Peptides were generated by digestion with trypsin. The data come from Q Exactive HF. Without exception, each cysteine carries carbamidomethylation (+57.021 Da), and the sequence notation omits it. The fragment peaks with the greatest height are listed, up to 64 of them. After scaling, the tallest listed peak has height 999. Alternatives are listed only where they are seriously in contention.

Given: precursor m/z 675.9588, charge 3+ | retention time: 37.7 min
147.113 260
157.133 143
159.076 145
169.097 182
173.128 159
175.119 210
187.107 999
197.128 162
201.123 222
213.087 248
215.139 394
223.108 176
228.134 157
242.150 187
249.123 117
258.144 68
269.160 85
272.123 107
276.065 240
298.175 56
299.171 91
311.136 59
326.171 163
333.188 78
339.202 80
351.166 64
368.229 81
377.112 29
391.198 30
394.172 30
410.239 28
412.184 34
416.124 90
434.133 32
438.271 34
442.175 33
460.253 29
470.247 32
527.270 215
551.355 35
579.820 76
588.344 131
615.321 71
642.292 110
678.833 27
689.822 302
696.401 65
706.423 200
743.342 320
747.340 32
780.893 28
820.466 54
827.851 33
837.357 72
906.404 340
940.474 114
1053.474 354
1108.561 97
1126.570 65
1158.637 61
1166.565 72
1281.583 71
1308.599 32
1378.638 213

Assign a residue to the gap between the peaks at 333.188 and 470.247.
A gap of 137.059 fits histidine (H), residue mass 137.059.

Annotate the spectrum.
159.076 internal-GT, 175.119 y1+, 187.107 a2+, 213.087 internal-DP, 258.144 internal-VGT, 272.123 b3+, 276.065 internal-CD, 326.171 internal-PDI, 333.188 y3+, 377.112 internal-TCD, 412.184 internal-FYT, 434.133 internal-GTCD, 470.247 y4+, 527.270 y5+, 642.292 y6+, 689.822 y12++, 743.342 y7+, 747.340 y13++, 906.404 y8+, 1053.474 y9+, 1166.565 y10+, 1281.583 y11+, 1378.638 y12+

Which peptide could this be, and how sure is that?
1. DVGTCDPDIFYTDGHGTR: 99%

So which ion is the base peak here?
The ion a2+ gives the peak at m/z 187.107; it corresponds to the first 2 residues (DV), charge 1+, minus CO.

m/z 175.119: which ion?
m/z 175.119 is labelled y1+, which refers to the last residue (R), charge 1+.

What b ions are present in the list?
b3.

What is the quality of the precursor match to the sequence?
That is an error of +0.6 ppm, since the calculated m/z is 675.9584.